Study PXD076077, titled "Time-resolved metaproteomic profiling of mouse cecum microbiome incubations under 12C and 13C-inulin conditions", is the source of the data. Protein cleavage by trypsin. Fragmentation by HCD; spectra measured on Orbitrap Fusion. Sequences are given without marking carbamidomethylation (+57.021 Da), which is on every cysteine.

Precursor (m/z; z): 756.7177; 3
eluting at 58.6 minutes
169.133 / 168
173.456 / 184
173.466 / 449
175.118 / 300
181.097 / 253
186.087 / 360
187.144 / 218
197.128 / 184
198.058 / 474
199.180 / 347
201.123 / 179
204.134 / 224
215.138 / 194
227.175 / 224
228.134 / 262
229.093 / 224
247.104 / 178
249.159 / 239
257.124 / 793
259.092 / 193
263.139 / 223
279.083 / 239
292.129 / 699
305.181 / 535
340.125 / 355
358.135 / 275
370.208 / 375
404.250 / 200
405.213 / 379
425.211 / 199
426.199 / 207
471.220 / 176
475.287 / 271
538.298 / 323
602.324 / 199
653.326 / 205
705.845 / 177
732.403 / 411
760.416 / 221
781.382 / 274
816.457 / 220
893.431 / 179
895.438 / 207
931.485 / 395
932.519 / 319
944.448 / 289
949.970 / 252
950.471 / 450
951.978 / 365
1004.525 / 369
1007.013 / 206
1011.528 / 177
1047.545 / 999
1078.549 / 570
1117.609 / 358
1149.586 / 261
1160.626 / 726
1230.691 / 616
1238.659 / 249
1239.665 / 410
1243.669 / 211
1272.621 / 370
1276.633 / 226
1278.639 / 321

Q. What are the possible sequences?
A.
1) GAQIINVYHGGTLYQDLSYR (0.99)

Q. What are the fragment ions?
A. {"175.12": "y_1", "257.12": "b_3", "370.21": "b_4", "425.21": "y_3", "538.30": "y_4", "653.33": "y_5", "781.38": "y_6", "893.43": "y_15^2", "944.45": "y_7", "949.97": "y_16^2", "950.47": "y_16^2 iso1", "1272.62": "y_11"}

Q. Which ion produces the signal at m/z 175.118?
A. The ion y_1 gives the peak at m/z 175.118; it corresponds to the last residue (R), charge 1+.